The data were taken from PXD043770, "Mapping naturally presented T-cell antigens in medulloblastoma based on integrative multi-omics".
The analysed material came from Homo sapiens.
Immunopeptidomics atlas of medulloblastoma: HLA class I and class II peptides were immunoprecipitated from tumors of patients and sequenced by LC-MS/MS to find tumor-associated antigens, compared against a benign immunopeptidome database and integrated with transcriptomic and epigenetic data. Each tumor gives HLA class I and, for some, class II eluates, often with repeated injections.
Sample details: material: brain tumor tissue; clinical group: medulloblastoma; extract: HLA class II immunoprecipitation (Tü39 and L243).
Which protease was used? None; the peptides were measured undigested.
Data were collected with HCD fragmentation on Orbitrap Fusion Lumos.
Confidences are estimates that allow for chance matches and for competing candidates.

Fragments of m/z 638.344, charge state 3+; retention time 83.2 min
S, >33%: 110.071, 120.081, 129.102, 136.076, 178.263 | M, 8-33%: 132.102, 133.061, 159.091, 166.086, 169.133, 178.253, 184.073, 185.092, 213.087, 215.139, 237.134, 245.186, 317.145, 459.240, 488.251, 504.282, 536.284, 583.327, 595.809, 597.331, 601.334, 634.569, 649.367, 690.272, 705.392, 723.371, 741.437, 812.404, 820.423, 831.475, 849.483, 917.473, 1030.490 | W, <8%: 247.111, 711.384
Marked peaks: y1 +N at 133.061, y3 +PS at 317.145, y6 +FKI at 705.392, y7 +D at 820.423, y8 +P at 917.473, y8^2 at 459.240, b5 at 536.284, b6 +I at 649.367, b8 +IS at 849.483, b8-H2O at 831.475, b11-H2O^2 at 595.809, internal PS at 185.092, internal PD at 213.087, internal PDFK at 488.251, internal DFKI at 504.282, internal PDFKI at 601.334, imm H at 110.071, imm F at 120.081
Candidate peptides:
* IDHIGIISFPDFKIPSN (confidence 99%)
Modified residues: none; Theoretical neutral mass: 1912.0094 Da; Share of listed intensity explained: 52%; Cleavages seen: 8 of 16; Source protein: Complement C5 (C5, P01031); Location: 177-193; Organism: Homo sapiens; Residues whose order the peaks leave open: I1-G5, I7-S8, F12-I14, P15-S16